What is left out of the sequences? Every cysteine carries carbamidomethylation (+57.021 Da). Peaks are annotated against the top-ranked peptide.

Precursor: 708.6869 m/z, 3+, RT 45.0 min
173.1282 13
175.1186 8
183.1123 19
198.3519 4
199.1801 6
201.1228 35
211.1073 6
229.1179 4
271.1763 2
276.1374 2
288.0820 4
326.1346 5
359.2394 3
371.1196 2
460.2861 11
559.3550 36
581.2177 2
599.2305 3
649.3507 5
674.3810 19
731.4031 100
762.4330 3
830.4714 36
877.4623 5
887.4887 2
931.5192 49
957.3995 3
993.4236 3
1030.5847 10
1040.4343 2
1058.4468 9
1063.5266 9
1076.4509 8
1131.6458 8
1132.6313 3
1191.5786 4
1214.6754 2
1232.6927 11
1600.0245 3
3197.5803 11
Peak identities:
175.1186: y1
201.1228: a2
211.1073: b2-H2O
229.1179: b2
271.1763: y2-NH3
276.1374: int M[Oxidation]K
288.0820: int DGD
326.1346: b3-H2O
359.2394: y3
460.2861: y4
559.3550: y5
599.2305: b6-H2O
674.3810: y6
731.4031: y7
830.4714: y8
931.5192: y9
993.4236: b9
1030.5847: y10
1076.4509: b10-H2O
1214.6754: y12-H2O
1232.6927: y12
Sequence: EVDGDTM[Oxidation]KTTVTVGDVTAIR, 0.99
Modified residues: oxidation on M7 | Molecular formula: C87H150N24O35S | Calculated monoisotopic mass: 2123.0416 Da | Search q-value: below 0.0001 | Protein match: 14 kDa fatty acid-binding protein (P29498) | Organism: Schistosoma mansoni | Stretches of unproven order: E1-V2, D3-K8, A18-I19
Probably co-isolated: ILQDADLSQVTSK [z=2] - y6 649.3507, y7 762.4330, y8 877.4623, y10 1063.5266, y11 1191.5786

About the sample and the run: The sample material stems from Schistosoma mansoni. Reanalysis of shotgun proteomics data from dissected esophageal fragments of adult Schistosoma mansoni worms, aimed at characterising esophageal gland proteins (such as MEG proteins) as potential vaccine antigens. The original design compared esophageal fragments with the posterior male body as a reference proteome. Sample details: material: esophageal fragment of adult worm; time: adult, 45 days after mouse infection. Digest: trypsin. The measurements were made on Q Exactive HF.